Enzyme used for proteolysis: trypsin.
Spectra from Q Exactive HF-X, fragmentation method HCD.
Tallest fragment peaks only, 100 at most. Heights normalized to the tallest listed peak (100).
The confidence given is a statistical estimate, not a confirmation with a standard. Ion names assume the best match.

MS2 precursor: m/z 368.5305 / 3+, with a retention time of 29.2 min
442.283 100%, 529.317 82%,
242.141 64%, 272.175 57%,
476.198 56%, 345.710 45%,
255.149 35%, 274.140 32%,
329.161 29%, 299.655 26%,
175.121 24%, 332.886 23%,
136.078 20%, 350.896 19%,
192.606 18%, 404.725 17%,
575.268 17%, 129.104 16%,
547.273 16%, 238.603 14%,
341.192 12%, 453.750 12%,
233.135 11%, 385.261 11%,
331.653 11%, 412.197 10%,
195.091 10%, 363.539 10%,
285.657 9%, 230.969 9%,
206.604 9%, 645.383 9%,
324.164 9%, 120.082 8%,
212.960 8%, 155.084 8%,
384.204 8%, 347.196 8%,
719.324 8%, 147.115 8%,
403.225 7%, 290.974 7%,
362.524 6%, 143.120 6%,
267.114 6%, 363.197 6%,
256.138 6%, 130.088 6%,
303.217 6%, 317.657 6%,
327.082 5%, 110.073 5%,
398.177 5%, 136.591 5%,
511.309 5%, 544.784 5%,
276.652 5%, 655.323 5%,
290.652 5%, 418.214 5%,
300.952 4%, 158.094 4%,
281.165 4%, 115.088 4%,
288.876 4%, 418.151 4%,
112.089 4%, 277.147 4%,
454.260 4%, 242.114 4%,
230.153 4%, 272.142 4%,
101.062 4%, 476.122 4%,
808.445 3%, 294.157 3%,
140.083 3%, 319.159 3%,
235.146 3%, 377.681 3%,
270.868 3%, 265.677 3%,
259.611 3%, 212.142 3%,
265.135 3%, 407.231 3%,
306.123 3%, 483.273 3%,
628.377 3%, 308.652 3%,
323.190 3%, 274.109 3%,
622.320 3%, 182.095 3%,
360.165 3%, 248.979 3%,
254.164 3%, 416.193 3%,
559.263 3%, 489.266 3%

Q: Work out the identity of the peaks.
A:
- 175.121: y1
- 272.175: y2
- 136.591: y2++
- 385.261: y3
- 442.283: y4
- 529.317: y5
- 329.161: b3
- 476.198: b4
- 238.603: b4++
- 575.268: b5
- 331.653: b6++
- 719.324: b7
- 360.165: b7++
- 158.094: y1-NH3
- 254.164: y2-H2O
- 255.149: y2-NH3
- 511.309: y5-H2O
- 412.197: b4-CH4SO
- 655.323: b7-CH4SO
- 547.273: a5
- 347.196: precursor-CH4SO+++
- 362.524: precursor-H2O+++
- 112.089: R-NH3 immonium

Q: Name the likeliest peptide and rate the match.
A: GRDM[+15.9949]VSGLPR
Probability correct: 99%

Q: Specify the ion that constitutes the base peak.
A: That peak, m/z 442.283, is y4: the last 4 residues (GLPR), charge 1+.

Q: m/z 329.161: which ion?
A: You are looking at b3 at m/z 329.161, which corresponds to the first 3 residues (GRD), charge 1+.